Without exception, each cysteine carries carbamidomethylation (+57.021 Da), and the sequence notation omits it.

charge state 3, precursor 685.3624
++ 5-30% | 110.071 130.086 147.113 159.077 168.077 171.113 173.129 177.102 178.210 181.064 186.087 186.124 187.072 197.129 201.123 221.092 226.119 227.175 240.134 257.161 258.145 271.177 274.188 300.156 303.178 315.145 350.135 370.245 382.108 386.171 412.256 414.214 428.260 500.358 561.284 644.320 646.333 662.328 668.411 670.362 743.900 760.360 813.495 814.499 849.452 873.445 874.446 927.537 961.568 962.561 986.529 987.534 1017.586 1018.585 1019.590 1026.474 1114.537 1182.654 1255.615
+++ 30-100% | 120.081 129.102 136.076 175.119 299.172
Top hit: unidentified
Measured neutral mass: 2053.065 Da

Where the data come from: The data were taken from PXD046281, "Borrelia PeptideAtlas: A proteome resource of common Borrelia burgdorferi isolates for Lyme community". Source organism: Borreliella burgdorferi. Conditions of this sample: run type: fraction series; strain: B31-5A4; extract: total proteome, high pH reversed-phase fractionation; fraction: fraction 9.